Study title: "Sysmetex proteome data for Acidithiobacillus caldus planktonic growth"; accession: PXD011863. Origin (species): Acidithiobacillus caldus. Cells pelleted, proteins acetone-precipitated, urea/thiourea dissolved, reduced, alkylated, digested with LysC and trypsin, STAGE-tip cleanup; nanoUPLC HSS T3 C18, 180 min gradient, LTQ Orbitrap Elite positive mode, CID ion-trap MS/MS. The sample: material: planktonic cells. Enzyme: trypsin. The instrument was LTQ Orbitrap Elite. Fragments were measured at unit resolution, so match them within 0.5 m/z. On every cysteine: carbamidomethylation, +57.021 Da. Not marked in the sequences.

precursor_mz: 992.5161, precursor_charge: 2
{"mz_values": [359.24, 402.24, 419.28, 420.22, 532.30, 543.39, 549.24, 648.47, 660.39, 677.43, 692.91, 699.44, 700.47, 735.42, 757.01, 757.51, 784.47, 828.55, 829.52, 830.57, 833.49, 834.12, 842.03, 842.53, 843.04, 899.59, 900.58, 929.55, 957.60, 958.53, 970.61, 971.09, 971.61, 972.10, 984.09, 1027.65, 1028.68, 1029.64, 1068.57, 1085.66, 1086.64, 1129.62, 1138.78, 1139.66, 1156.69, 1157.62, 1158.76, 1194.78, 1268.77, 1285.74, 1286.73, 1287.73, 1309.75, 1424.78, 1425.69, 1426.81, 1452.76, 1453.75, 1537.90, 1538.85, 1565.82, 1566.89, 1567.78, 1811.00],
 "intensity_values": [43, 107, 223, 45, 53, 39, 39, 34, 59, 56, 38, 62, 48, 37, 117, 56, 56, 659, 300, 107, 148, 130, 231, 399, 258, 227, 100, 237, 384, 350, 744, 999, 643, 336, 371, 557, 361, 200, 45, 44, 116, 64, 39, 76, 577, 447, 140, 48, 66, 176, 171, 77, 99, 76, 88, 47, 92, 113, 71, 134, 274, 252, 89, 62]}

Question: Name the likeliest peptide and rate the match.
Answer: TAEQLREEGAAPAQIPFR - high

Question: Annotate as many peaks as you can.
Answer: 419.28 is y3; 532.30 is y4; 660.39 is y5; 828.55 is y7; 899.59 is y8; 970.61 is y9; 1027.65 is y10; 1156.69 is y11; 1285.74 is y12; 842.03 is y15++; 543.39 is b5; 699.44 is b6; 957.60 is b8; 1085.66 is b10; 1452.76 is b14; 1565.82 is b15; 1268.77 is y12-NH3; 1068.57 is b10-NH3; 402.24 is a4; 929.55 is a8; 420.22 is y3 13C; 829.52 is y7 13C; 900.58 is y8 13C; 1028.68 is y10 13C; 1157.62 is y11 13C; 1286.73 is y12 13C; 1566.89 is b15 13C

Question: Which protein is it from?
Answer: Glucose-6-phosphate isomerase (pgi, A0A1E7YYF4), residues 435 to 452.

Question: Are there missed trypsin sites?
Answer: The missed-cleavage count is 1, with no cut after R6.

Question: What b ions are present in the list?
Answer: b5, b6, b8, b10, b14 and b15.

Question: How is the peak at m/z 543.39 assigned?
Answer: Ion: b5. m/z: 543.39. Corresponds to the first 5 residues (TAEQL), charge 1+.